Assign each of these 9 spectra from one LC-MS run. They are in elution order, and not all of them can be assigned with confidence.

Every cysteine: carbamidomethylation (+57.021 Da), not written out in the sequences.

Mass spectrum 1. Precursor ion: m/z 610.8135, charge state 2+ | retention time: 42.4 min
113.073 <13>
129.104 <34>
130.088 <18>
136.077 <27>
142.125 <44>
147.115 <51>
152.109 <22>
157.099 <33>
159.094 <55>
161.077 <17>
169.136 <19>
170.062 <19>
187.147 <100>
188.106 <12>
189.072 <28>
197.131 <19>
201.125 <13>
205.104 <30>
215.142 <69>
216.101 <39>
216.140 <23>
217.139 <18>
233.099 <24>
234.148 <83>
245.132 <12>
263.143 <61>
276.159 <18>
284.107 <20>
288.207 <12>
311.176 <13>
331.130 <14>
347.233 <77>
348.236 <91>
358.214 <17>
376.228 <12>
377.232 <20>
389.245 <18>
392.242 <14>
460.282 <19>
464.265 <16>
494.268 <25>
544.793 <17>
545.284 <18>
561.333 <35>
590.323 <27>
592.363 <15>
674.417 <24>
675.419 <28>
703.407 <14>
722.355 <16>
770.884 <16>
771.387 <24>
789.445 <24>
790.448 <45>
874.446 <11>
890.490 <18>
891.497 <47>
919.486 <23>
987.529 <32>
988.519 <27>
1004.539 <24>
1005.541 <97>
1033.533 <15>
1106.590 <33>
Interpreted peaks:
ion	m/z
y1	147.115
y5	590.323
y6	703.407
y8	919.486
y9	1033.533
y1-H2O	129.104
y1-NH3	130.088
b2-NH3	284.107
imm(W)	159.094
Potential peptides:
1. WNDTISDQIK picked at isotope +1 (0.90)

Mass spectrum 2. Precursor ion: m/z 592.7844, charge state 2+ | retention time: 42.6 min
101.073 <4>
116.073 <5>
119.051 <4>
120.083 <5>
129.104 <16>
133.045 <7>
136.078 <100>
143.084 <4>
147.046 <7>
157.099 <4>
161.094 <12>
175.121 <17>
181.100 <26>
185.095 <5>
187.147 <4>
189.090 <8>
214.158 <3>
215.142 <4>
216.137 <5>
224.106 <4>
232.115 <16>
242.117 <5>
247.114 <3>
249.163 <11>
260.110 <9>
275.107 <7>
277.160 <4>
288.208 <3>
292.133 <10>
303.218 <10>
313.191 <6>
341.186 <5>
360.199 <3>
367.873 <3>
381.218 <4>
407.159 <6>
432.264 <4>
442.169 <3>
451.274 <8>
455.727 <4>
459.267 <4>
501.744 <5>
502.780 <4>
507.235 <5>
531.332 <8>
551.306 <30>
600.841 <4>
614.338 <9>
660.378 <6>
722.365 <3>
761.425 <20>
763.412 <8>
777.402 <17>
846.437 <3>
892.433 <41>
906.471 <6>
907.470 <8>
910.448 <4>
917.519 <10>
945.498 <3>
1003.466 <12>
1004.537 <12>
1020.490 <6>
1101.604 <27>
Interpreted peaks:
ion	m/z
y1	175.121
y2	288.208
y3	451.274
y4	614.338
y5	777.402
y6	892.433
y7	1020.490
b2	292.133
b3	407.159
y7-NH3	1003.466
y7-H2O++	501.744
b2-NH3	275.107
DYY internal	442.169
imm(Q)	101.073
imm(Y)	136.078
Potential peptides:
1. YQDYYYIR picked at isotope +1 (0.90)
2. YQDYYYLR picked at isotope +1 (0.05)
The sequence fits with Ile and with Leu.

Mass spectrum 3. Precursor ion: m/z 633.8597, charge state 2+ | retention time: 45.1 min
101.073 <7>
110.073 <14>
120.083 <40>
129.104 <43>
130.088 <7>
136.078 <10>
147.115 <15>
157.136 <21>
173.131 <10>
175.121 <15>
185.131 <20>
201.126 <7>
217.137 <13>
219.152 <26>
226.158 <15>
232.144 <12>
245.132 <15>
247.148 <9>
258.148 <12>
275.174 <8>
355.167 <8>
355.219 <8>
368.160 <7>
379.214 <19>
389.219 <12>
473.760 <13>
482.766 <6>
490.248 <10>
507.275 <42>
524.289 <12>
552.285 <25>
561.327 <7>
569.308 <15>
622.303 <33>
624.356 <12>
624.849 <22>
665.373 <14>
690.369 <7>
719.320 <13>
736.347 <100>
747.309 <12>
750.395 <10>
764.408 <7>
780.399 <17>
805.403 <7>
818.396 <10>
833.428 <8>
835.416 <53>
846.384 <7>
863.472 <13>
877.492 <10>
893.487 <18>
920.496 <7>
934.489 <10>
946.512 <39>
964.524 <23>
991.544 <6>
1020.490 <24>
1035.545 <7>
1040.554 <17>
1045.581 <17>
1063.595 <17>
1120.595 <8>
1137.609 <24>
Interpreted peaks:
ion	m/z
y1	147.115
y2	275.174
y3	389.219
y5	665.373
y6	780.399
y7	893.487
y8	1040.554
y9	1137.609
y9++	569.308
b2	226.158
b6	764.408
b7	877.492
b8	991.544
y1-H2O	129.104
y1-NH3	130.088
y2-NH3	258.148
b3-H2O	355.219
prec-H2O++	624.356
prec-NH3++	624.849
imm(Q)	101.073
imm(F)	120.083
imm(Y)	136.078
Potential peptides:
1. KPFIDYLNQK picked at isotope +1 (0.99)

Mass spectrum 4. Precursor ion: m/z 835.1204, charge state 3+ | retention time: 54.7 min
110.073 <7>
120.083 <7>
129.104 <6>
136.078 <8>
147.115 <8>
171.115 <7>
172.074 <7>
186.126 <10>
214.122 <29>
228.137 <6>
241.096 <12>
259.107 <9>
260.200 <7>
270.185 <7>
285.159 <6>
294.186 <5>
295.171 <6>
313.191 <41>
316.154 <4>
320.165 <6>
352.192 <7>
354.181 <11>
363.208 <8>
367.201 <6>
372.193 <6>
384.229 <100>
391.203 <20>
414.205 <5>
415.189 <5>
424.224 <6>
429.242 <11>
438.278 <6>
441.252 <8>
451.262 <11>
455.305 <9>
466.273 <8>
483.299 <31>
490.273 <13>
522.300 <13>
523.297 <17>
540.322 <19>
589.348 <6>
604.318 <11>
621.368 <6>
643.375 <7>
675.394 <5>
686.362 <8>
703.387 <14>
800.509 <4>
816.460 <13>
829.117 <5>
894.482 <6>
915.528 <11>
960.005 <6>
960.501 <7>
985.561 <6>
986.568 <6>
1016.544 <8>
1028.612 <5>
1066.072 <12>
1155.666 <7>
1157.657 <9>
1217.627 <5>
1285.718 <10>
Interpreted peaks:
ion	m/z
y1	147.115
y2	260.200
y8	915.528
y9	986.568
y12	1285.718
y16++	894.482
y17++	960.005
y18++	1016.544
y19++	1066.072
b2	172.074
b3	259.107
b4	372.193
b11	1217.627
y1-H2O	129.104
b3-H2O	241.096
b4-H2O	354.181
imm(H)	110.073
y17++ isotope	960.501
Potential peptides:
1. NGSIVLMHDIHPTTADGLEQILK picked at isotope +1 (0.99)

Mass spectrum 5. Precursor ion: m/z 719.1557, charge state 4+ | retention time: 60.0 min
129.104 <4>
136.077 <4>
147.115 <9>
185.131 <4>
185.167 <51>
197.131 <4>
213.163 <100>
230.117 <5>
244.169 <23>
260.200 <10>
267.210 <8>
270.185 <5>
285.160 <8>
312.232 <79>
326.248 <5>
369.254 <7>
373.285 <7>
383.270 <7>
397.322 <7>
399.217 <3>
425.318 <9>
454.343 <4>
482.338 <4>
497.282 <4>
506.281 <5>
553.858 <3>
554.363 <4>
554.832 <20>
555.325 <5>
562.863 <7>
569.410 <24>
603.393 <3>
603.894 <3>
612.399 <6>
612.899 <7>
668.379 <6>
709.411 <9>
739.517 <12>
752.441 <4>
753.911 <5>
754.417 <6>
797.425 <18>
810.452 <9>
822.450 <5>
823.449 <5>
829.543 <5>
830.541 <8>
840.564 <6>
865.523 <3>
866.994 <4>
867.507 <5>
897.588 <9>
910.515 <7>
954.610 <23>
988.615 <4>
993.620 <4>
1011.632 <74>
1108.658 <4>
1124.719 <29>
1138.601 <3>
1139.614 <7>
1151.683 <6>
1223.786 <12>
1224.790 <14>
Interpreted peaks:
ion	m/z
y1	147.115
y2	244.169
y13++	753.911
y14++	810.452
y15++	866.994
b6	668.379
b7	797.425
b7++	399.217
b8	910.515
b9++	506.281
b10	1139.614
y1-H2O	129.104
b9-H2O++	497.282
y13++ isotope	754.417
Potential peptides:
1. RPSDVLEITQILEENNATHIQIIPK picked at isotope +2 (0.90)

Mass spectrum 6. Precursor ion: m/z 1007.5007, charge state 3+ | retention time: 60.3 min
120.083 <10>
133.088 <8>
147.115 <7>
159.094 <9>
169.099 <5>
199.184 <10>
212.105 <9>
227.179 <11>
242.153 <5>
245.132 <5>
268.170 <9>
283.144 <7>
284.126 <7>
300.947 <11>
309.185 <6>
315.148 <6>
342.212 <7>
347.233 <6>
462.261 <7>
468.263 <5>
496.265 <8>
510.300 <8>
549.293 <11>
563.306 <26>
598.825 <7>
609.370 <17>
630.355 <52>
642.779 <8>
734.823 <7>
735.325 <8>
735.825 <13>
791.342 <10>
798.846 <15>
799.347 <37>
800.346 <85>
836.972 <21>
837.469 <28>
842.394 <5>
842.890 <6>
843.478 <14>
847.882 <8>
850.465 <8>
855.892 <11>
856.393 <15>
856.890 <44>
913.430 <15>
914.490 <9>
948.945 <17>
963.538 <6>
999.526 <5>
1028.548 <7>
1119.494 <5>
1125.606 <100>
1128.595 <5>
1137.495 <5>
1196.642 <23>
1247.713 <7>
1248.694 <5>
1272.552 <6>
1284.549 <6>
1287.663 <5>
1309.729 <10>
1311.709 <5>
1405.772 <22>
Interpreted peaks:
ion	m/z
y1	147.115
y6	630.355
y11	1028.548
y12	1125.606
y12++	563.306
y13	1196.642
y13++	598.825
y14	1309.729
b13++	735.325
b15++	856.393
y15-NH3	1405.772
b14-NH3++	791.342
b15-NH3++	847.882
APN internal	283.144
imm(F)	120.083
imm(W)	159.094
b13++ isotope	735.825
Potential peptides:
1. NN(+0.98)GGGHVNHTFFWEILAPNAGGVPTGEVK (0.70)
2. N(+0.98)NGGGHVNHTFFWEILAPNAGGVPTGEVK (0.10)
3. NNGGGHVN(+0.98)HTFFWEILAPNAGGVPTGEVK (0.05)
The site of the modification is ambiguous.

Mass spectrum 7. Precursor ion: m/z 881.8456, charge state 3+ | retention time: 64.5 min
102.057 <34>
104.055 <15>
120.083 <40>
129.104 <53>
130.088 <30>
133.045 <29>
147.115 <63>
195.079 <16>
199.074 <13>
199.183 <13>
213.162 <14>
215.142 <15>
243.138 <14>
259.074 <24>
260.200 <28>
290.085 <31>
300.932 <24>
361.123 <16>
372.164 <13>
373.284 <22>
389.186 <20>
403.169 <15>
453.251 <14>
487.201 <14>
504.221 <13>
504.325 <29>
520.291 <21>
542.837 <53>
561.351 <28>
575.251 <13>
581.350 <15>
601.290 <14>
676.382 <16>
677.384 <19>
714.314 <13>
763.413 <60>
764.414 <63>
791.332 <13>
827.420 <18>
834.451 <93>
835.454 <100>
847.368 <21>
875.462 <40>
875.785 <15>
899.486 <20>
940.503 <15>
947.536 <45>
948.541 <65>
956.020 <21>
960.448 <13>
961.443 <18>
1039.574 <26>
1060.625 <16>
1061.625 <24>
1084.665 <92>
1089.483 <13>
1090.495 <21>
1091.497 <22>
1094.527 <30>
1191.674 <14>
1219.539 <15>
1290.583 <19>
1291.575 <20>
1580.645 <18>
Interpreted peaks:
ion	m/z
y1	147.115
y2	260.200
y4	504.325
y9	1084.665
y9++	542.837
b7	827.420
b8	940.503
b9	1039.574
y1-H2O	129.104
y1-NH3	130.088
IPQN internal	453.251
PQNLK internal	581.350
imm(M)	104.055
imm(F)	120.083
Potential peptides:
1. LPNNLQM(+15.99)LVFSATIPQNLKPFLK picked at isotope +1 (0.85)
2. something else (0.15)

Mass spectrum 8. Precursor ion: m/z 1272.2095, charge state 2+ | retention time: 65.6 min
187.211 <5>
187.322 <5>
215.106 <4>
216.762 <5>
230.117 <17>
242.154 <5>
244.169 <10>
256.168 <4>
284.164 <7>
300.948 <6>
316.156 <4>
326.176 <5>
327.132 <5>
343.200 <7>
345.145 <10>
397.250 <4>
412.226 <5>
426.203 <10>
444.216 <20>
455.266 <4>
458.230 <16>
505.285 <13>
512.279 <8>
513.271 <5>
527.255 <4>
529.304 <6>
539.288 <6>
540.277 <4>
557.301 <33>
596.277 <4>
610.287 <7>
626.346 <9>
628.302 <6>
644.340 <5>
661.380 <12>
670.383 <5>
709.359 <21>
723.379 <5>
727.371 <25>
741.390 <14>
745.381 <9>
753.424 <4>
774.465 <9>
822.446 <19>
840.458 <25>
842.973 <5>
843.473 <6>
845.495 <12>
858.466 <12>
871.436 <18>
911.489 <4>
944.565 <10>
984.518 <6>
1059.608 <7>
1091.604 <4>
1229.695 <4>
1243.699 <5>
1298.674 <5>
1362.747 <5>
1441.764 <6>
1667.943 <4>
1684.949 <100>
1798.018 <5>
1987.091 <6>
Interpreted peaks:
ion	m/z
y2	244.169
y5	505.285
y7	661.380
y8	774.465
y9	845.495
y10	944.565
y11	1059.608
y18	1684.949
y18++	842.973
y19	1798.018
b2	215.106
b3	316.156
b4	444.216
b5	557.301
b7	745.381
b8	858.466
y7-NH3	644.340
y14-NH3++	670.383
y18-NH3	1667.943
b4-H2O	426.203
b5-H2O	539.288
b5-NH3	540.277
b7-H2O	727.371
b8-H2O	840.458
a5	529.304
TQ internal	230.117
QI internal	242.154
DTQ-H2O internal	327.132
TQI internal	343.200
DTQ internal	345.145
DTQI internal	458.230
PSGSLA internal	513.271
y18++ isotope	843.473
Potential peptides:
1. VDTQISTIPSGSLALDVALGVGGFPK picked at isotope +1 (0.90)

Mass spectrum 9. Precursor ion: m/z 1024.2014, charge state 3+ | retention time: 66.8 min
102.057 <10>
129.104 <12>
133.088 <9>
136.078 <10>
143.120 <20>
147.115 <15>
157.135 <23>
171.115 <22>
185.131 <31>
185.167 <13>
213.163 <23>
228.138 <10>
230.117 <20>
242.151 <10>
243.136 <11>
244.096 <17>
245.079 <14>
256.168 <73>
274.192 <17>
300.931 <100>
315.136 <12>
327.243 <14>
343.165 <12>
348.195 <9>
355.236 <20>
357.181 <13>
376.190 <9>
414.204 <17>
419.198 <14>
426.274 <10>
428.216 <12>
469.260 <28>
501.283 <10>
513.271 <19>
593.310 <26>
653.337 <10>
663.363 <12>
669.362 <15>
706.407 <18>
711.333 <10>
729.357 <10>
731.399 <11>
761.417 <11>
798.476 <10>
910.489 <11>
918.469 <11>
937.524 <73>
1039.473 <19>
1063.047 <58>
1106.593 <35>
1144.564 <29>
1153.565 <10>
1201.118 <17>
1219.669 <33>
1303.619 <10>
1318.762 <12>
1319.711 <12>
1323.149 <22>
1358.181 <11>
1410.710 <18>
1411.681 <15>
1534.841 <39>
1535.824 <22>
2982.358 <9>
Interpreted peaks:
ion	m/z
y1	147.115
y8	910.489
y12	1410.710
y18++	1063.047
y19++	1144.564
y20++	1201.118
y23++	1358.181
b2	185.131
b3	256.168
b4	355.236
b5	426.274
b7	669.362
y1-H2O	129.104
a2	157.135
a4	327.243
AVA internal	242.151
ANE internal	315.136
NEL internal	357.181
EFV internal	376.190
VANE internal	414.204
ANEL internal	428.216
imm(E)	102.057
imm(Y)	136.078
Potential peptides:
1. AIAVANELYPEIEFVHTDFDTYLTGLK picked at isotope +1 (0.90)

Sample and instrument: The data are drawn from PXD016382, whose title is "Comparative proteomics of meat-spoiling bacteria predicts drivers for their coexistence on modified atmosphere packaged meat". Sample details: material: bacterial cells; medium: meat simulation medium; time: exponential growth phase. The proteins had been digested by trypsin. How were the spectra acquired? On Q Exactive HF-X, using HCD.